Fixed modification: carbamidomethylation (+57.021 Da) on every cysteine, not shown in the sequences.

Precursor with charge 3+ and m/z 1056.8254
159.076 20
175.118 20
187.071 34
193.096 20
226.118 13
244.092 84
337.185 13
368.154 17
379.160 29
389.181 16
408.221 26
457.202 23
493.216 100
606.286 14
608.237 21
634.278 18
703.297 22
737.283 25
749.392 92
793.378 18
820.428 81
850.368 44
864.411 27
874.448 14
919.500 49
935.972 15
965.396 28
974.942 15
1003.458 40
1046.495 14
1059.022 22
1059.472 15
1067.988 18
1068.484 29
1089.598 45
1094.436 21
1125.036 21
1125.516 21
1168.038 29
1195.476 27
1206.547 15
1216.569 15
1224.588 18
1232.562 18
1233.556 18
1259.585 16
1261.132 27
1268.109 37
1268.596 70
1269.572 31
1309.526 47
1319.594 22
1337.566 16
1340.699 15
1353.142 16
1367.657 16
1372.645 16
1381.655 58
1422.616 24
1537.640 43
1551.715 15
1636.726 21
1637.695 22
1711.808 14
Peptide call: DAGYGGLSLSIEGPSKVDINTEDLEDGTCR - 99%
Molecular formula: C131H210N36O53S
Bonds covered: 22 of 29
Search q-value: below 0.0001
Source protein: Filamin-A (FLNA, P21333)
Location: 2074-2103
Peak annotations:
175.12,y1
493.22,y4
608.24,y5
737.28,y6
850.37,y7
965.40,y8
1094.44,y9
1195.48,y10
1309.53,y11
1422.62,y12
1537.64,y13
1636.73,y14
974.94,y17^2+
1003.46,y18^2+
1067.99,y19^2+
1168.04,y21^2+
1224.59,y22^2+
1268.11,y23^2+
1353.14,y25^2+
1381.66,y26^2+
187.07,b2
244.09,b3
634.28,b7
1059.47,y19-NH3^2+
1259.59,y23-NH3^2+
1372.65,y26-H2O^2+
703.30,b8-H2O
159.08,a2
606.29,a7
1068.48,y19^2+ isotope

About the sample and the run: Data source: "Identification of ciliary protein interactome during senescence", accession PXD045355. Biological source: Homo sapiens. Conditions of this sample: strain: RPTEC/TERT1; material: renal proximal tubular epithelial cells; genotype: APEX2 only; extract: streptavidin enrichment of biotinylated proteins. Proteolysis was carried out with trypsin. What were the spectra measured on? Q Exactive.